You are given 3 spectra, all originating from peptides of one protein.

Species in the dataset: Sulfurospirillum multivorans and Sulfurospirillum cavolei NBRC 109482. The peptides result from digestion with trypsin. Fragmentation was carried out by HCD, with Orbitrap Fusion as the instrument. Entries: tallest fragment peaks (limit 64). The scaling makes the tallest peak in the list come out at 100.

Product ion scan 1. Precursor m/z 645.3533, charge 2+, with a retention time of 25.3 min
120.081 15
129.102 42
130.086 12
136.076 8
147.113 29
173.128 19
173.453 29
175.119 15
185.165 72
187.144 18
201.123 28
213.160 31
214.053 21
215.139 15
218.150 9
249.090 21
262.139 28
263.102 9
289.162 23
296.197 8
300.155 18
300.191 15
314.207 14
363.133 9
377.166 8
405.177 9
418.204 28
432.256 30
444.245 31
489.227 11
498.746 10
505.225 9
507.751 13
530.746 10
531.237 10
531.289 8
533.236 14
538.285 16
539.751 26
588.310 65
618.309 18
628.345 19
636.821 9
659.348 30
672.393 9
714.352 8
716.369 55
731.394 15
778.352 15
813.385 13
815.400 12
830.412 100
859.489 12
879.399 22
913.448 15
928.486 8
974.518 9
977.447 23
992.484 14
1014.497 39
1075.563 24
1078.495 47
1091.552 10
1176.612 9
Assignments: 147.11 -> y1; 262.14 -> y2; 377.17 -> y3; 505.23 -> y4; 618.31 -> y5; 731.39 -> y6; 859.49 -> y7; 974.52 -> y8; 1075.56 -> y9; 538.29 -> y9^2+; 1176.61 -> y10; 215.14 -> b2; 672.39 -> b6; 129.10 -> y1-H2O; 130.09 -> y1-NH3; 187.14 -> a2
Possible peptides:
1. ITTDKIIQDDK, secure, 99%
Probable co-eluting peptide: LVTM[Oxidation]NGAGIENR, charge 2, m/z 645.83; its peaks: 175.12 -> y1; 213.16 -> b2; 289.16 -> y2; 314.21 -> b3; 418.20 -> y3; 531.29 -> y4; 588.31 -> y5; 659.35 -> y6; 716.37 -> y7; 830.41 -> y8; 977.45 -> y9; 1078.50 -> y10

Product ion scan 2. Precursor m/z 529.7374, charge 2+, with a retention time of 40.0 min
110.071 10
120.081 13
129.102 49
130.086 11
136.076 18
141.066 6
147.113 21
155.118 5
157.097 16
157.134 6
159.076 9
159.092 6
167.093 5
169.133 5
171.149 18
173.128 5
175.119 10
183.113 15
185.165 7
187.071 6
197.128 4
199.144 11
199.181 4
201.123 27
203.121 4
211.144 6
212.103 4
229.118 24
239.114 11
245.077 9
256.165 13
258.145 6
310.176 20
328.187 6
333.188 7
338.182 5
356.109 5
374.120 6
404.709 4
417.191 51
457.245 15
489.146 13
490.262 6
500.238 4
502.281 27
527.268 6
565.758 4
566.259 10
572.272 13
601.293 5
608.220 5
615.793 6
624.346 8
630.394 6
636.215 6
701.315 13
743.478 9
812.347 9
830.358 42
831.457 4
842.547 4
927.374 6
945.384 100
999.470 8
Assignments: 147.11 -> y1; 310.18 -> y2; 457.25 -> y3; 572.27 -> y4; 701.32 -> y5; 830.36 -> y6; 945.38 -> y7; 229.12 -> b2; 129.10 -> y1-H2O; 130.09 -> y1-NH3; 812.35 -> y6-H2O; 927.37 -> y7-H2O; 201.12 -> a2; 245.08 -> int. DE; 356.11 -> int. DEE-H2O; 374.12 -> int. DEE; 489.15 -> int. DEED; 120.08 -> imm F; 136.08 -> imm Y
Possible peptides:
1. IDEEDFYK, secure, 99%

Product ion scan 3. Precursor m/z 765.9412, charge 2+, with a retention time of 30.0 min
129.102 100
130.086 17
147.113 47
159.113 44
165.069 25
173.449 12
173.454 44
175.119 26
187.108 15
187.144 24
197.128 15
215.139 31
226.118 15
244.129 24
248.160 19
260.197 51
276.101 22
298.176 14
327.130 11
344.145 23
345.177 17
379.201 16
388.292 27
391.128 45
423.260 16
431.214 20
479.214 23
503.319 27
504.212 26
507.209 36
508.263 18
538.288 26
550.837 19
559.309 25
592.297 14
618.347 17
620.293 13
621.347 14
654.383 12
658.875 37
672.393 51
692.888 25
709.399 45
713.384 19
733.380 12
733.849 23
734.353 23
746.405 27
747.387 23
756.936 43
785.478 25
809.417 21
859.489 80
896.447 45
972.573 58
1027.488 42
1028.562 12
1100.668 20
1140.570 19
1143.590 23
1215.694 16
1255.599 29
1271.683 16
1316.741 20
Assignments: 147.11 -> y1; 260.20 -> y2; 388.29 -> y3; 503.32 -> y4; 618.35 -> y5; 746.41 -> y6; 859.49 -> y7; 972.57 -> y8; 1100.67 -> y9; 550.84 -> y9^2+; 1215.69 -> y10; 1316.74 -> y11; 658.88 -> y11^2+; 709.40 -> y12^2+; 215.14 -> b2; 431.21 -> b4; 559.31 -> b5; 672.39 -> b6; 785.48 -> b7; 1028.56 -> b9; 1143.59 -> b10; 1271.68 -> b11; 692.89 -> b12^2+; 129.10 -> y1-H2O; 130.09 -> y1-NH3; 197.13 -> b2-H2O; 298.18 -> b3-H2O; 654.38 -> b6-H2O; 187.14 -> a2; 756.94 -> parent-H2O^2+; 244.13 -> int. DK; 345.18 -> int. TDK
Possible peptides:
1. ITTDKIIQDDKIK, secure, 99%

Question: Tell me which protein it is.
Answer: Uncharacterized protein (SMUL_1495, A0AA86AL15, Sulfurospirillum multivorans).

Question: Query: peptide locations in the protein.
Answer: IDEEDFYK (201-208), ITTDKIIQDDK (483-493), ITTDKIIQDDKIK (483-495).

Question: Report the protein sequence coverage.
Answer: They account for 21 of the protein's 508 residues (4%).